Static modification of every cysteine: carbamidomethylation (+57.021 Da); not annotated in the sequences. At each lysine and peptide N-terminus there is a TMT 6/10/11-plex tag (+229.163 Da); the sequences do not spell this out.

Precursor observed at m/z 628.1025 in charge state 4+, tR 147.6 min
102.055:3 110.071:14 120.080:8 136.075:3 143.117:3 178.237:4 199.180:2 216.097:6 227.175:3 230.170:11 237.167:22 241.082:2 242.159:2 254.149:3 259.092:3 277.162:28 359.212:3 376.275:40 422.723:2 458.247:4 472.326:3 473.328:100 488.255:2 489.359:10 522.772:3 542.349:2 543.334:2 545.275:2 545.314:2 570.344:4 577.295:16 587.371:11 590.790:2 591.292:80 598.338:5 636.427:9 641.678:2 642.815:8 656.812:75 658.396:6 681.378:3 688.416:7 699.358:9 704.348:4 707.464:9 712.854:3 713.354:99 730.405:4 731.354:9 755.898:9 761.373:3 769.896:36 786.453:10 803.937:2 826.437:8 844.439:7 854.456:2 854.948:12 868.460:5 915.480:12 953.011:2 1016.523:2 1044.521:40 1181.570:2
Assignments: y2 = 473.328, b10++ = 713.354, b8++ = 591.292, b9++ = 656.812, b7 = 1044.521, y1 = 376.275, b11++ = 769.896, y2++ = 237.167, immonium H = 110.071, b6 = 915.480, b13++ = 854.948, cleaved tag = 230.170, y3 = 587.371, b4 = 731.354, b12++ = 826.437, b5 = 844.439, y4 = 688.416, internal TN = 216.097, b10-H2O++ = 704.348, y3-NH3 = 570.344, immonium E = 102.055, b1 = 359.212, internal LI = 227.175, a7 = 1016.523, b8 = 1181.570, b2 = 488.255, b3 = 545.275, internal LI-CO = 199.180, b15-H2O++ = 953.011
Best candidate: EEGWLAEHMLILGITNPK
Certainty: 0.99
Also possible: none
Modifications: only the fixed ones
Calculated mass: 2508.3816 Da
Mass error: -0.3 ppm
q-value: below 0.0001
From protein: Phosphoenolpyruvate carboxykinase, cytosolic [GTP] (PCK1, A0ABI7WKA3)
Protein positions: 257-274
Organism: Felis catus
Measured neutral mass: 2508.381 Da

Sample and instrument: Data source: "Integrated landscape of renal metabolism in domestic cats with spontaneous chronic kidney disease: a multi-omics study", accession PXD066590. The origin of the sample is Felis catus. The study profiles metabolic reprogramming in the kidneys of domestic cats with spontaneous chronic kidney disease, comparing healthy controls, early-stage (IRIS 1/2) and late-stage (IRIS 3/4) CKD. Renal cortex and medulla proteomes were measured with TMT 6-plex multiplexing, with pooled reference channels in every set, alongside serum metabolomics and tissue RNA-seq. Conditions of this sample: material: kidney cortex. The enzyme used for digestion was trypsin. Analysis was carried out on Orbitrap Fusion Lumos.